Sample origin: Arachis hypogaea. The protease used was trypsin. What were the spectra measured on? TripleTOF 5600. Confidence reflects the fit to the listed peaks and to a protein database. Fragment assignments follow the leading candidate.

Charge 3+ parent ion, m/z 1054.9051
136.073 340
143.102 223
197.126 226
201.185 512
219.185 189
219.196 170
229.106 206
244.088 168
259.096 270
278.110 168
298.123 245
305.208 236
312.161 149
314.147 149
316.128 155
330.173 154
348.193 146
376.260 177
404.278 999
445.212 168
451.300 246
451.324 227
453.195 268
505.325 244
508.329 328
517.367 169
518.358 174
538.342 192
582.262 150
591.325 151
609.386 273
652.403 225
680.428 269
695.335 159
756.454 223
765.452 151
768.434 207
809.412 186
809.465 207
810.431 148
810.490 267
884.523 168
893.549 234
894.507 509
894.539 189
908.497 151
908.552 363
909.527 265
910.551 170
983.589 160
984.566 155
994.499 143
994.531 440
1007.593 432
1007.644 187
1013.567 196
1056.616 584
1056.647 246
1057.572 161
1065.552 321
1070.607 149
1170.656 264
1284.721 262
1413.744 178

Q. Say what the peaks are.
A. 451.32 = y1+ +K(itraq8) | 538.34 = y2+ +S | 768.43 = y4+ +ET | 994.53 = y6+ +PE | 1065.55 = y7+ +A | 404.28 = b1+ +(itraq8)-V | 505.33 = b2+ +T | 652.40 = b3+ +F | 894.54 = b5+ +LE | 1007.59 = b6+ +L | 1170.66 = b7+ +Y | 1284.72 = b8+ +N | 1413.74 = b9+ +E | 136.07 = immonium Y | 305.21 = tag ion

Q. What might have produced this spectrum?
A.
1) (itraq8)-VTFLELYNEEITDLLAPEETSK(itraq8) (99%)
Probable co-eluting peptide: (itraq8)-VLYEVFPMSFLMEQAGGQAFTGK(itraq8)/3 at m/z 1053.56, with 609.39 = y3+ | 680.43 = b3+ | 756.45 = y4+ | 809.47 = b4+